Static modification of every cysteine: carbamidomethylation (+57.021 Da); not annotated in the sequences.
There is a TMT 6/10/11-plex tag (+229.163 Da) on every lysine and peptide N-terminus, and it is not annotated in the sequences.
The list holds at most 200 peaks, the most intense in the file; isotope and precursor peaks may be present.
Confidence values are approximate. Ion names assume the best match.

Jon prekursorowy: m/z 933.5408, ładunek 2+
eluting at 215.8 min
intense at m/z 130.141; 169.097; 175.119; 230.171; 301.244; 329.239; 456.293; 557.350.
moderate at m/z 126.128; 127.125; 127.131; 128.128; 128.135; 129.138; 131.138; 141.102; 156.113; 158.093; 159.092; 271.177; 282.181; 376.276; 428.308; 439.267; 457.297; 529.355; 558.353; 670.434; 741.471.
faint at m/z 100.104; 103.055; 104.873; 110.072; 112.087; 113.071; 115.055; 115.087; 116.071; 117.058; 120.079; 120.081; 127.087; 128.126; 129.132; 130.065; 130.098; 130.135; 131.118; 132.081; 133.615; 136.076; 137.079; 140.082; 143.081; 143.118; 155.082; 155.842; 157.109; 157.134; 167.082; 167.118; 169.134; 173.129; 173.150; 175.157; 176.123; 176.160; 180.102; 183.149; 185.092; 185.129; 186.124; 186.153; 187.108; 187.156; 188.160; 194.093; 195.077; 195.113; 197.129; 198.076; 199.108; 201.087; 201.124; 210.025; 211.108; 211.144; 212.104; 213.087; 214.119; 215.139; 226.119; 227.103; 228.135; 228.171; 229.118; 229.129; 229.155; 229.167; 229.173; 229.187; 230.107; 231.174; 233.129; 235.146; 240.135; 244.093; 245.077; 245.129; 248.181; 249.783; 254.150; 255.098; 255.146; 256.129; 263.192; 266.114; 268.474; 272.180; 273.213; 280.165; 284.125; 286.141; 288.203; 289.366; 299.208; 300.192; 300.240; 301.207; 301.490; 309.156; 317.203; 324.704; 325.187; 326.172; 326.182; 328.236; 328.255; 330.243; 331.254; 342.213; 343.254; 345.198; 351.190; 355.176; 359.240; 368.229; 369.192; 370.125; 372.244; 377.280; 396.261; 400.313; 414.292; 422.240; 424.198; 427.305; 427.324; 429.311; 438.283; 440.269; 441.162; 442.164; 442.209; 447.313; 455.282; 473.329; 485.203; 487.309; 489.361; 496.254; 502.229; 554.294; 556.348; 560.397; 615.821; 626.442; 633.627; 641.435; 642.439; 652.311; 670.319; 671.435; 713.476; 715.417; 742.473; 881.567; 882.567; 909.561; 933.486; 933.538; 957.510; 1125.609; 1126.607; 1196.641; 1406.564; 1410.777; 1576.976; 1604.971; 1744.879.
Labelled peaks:
456.29 → y4+
230.17 → intact tag
557.35 → b3+
175.12 → y1+
329.24 → b1+
301.24 → a1+
130.14 → tag reporter
169.10 → int. AP
428.31 → b2+
670.43 → b4+
128.14 → tag reporter
128.13 → tag reporter
127.13 → tag reporter
127.13 → tag reporter
439.27 → y4-NH3+
129.14 → tag reporter
131.14 → tag reporter
126.13 → tag reporter
141.10 → int. AP-CO
741.47 → b5+
457.30 → y4+ M+1
158.09 → y1-NH3+
159.09 → W immonium
529.36 → a3+
271.18 → y2-NH3+
282.18 → int. IAP
558.35 → b3+ M+1
130.14 → tag reporter
400.31 → a2+
231.17 → intact tag M+1
1125.61 → y10+
642.44 → a4+
438.28 → y4-H2O+
157.13 → int. IA-CO
330.24 → b1+ M+1
129.13 → tag reporter
909.56 → b7+
157.11 → y1-H2O+
213.09 → int. DP
742.47 → b5+ M+1
229.12 → int. VE
342.21 → y3-NH3+
670.32 → int. PAWSLD
185.13 → int. IA
284.13 → int. DPA
288.20 → y2+
201.12 → int. SL
240.14 → int. APA
185.09 → int. DP-CO
671.44 → b4+ M+1
173.13 → int. SL-CO
933.54 → precursor++
112.09 → R-NH3 immonium
355.18 → int. PAW
1196.64 → y11+
440.27 → y4-NH3+ M+1
713.48 → a5+
1126.61 → y10+ M+1
429.31 → b2+ M+1
442.21 → int. PAWS
359.24 → y3+
881.57 → a7+
1410.78 → b11+
957.51 → y8+
502.23 → int. WSLD
554.29 → y5-NH3+
272.18 → y2-NH3+ M+1
176.12 → y1+ M+1
326.17 → int. LDP
211.11 → int. VE-H2O
128.13 → tag reporter
Suggested sequence: VVEIAPAWSLDPALR [near certain, 99%]
Molecular formula: C84[13C]4H141N20[15N]O23
Theoretical neutral mass: 1865.0614 Da
Mass error: +3.0 ppm
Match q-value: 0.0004
Precursor neutral mass: 1865.067 Da
Stretches of unproven order: P6-A7, W8-D11

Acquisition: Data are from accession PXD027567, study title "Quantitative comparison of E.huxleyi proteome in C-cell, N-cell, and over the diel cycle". The sample is from Emiliania huxleyi. The proteins underwent trypsin digestion. Acquisition: HCD on Q Exactive HF.